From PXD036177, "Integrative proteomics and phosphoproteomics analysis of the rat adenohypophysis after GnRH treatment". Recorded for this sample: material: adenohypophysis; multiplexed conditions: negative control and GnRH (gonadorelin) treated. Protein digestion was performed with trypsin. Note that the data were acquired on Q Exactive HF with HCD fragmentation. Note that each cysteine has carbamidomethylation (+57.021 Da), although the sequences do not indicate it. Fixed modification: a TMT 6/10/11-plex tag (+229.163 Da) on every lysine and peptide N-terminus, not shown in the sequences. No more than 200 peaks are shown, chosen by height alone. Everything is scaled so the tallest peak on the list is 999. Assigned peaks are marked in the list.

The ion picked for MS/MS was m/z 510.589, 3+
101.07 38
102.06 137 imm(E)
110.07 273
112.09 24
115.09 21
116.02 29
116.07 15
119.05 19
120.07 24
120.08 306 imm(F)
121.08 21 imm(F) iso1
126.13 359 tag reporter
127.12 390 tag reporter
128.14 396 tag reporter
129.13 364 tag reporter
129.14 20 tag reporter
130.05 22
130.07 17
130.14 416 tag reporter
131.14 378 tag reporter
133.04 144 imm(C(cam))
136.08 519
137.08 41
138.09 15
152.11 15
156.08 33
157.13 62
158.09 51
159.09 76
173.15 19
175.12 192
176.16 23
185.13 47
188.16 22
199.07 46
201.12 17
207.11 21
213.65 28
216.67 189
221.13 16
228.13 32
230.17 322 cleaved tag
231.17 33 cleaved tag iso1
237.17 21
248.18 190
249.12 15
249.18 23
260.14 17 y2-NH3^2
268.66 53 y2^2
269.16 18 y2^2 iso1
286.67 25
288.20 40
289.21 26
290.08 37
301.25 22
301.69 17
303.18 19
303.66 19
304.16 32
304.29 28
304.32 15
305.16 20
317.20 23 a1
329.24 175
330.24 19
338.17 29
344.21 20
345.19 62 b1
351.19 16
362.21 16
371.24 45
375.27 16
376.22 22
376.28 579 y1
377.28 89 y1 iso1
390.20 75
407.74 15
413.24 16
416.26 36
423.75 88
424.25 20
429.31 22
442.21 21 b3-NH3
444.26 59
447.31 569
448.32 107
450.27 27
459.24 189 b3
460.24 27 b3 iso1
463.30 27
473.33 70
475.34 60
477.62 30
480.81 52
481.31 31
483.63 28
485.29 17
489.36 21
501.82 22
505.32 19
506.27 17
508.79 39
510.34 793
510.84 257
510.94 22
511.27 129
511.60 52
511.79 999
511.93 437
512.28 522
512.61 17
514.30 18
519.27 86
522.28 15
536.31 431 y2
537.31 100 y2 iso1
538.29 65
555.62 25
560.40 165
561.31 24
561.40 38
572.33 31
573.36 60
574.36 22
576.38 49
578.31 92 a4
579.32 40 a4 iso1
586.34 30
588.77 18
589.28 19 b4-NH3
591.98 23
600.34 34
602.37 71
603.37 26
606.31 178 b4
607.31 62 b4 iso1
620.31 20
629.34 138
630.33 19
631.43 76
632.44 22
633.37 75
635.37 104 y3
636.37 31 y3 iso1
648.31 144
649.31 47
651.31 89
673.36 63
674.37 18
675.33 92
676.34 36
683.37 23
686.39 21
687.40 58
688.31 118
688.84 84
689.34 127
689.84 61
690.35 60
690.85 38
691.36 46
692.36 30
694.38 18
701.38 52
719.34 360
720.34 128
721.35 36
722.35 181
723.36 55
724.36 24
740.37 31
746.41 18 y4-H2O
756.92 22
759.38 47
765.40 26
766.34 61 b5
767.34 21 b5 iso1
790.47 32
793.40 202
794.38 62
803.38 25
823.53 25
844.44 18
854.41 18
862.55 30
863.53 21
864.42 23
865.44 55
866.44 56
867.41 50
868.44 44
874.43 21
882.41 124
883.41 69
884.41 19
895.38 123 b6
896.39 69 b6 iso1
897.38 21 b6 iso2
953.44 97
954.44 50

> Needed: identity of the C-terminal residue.
K, lysine.

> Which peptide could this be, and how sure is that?
N[+0.9840]GGFCEVCK
Chance of being right: 99%

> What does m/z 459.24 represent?
That's b3 at m/z 459.24, in other words the first 3 residues (NGG), charge 1+.

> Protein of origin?
Prosaposin (Psap, P10960), residues 435 to 443.

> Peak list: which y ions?
y1, y2 and y3.

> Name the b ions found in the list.
b1, b3, b4, b5 and b6.